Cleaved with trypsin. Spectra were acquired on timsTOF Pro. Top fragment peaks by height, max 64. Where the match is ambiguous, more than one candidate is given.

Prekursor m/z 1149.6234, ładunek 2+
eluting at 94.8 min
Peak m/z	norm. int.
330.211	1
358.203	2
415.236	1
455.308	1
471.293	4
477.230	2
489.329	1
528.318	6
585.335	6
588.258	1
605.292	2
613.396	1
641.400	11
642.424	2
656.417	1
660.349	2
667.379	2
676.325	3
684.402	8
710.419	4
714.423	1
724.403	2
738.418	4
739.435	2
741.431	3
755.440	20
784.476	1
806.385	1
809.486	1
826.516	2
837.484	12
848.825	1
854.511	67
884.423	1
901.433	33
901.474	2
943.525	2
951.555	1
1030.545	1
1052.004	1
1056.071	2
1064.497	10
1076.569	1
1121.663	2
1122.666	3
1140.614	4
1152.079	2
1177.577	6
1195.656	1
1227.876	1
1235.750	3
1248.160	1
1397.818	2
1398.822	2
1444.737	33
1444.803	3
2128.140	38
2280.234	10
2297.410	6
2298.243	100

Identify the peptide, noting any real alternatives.
VAPFLLNVPGLLYPQAQDNTK - confident, 99%

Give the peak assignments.
mz,ion
415.236,b4
471.293,internal PFLL
477.230,y4
528.318,b5
585.335,internal PFLLN
588.258,y5-NH3
605.292,y5
641.400,b6
676.325,y6
684.402,internal PFLLNV
738.418,b7-NH3
755.440,b7
826.516,a8
837.484,b8-NH3
854.511,b8
901.433,y8
951.555,b9
1056.071,y19-NH3^2
1064.497,y9
1121.663,b11
1122.666,b11 iso1
1140.614,precursor-H2O^2
1177.577,y10
1397.818,b13
1398.822,b13 iso1
1444.737,y13
2128.140,y19
2298.243,precursor